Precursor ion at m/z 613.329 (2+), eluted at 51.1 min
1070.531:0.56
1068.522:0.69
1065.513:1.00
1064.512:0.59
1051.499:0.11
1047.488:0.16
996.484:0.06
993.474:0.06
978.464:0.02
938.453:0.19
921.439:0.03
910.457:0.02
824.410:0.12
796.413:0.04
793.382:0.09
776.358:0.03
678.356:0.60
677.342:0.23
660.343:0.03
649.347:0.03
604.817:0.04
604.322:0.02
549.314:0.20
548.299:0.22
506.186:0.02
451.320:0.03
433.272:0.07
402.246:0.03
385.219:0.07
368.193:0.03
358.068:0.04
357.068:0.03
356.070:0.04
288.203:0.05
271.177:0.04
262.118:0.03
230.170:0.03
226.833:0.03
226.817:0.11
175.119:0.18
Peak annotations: 175.119 [y1 +R], 288.203 [y2 +L], 402.246 [y3 +N], 549.314 [y4 +F], 678.356 [y5 +E], 793.382 [y6 +D], 433.272 [b1 +[+304.2071]-Q], 548.299 [b2 +D], 677.342 [b3 +E], 824.410 [b4 +F], 938.453 [b5 +N], 271.177 [y2-17], 385.219 [y3-17], 660.343 [y5-18], 776.358 [y6-17], 649.347 [a3], 796.413 [a4], 910.457 [a5], 604.322 [precursor-18^2], 604.817 [precursor-17^2], 506.186 [DEFN internal]
Best match: [+304.2071]-QDEFNLR
Probability correct: 85%
Lower-ranked matches: [+304.2071]-QDEFNIR, 10%
Mass alone cannot separate the I and L versions.
Mods: a TMTpro tag on the N-terminus
Chemical formula: C47[13C]7H85N13[15N]2O17
Intensity explained: 39%
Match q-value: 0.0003
From protein: Branched-chain amino acid transport system substrate-binding protein (livJ, Q6MGQ1)
Residues: 369-375
Order not fixed by the main ion series: none

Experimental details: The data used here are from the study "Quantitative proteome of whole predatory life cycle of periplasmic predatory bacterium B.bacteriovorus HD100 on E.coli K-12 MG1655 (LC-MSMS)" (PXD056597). The sample under study is from Bdellovibrio bacteriovorus HD100. Conditions of this sample: strain: HD100 and K-12 MG1655; material: cell pellet; genotype: wild type; medium: Ca/HEPES buffer. Digested with trypsin. Instrument of acquisition: Orbitrap Fusion Lumos.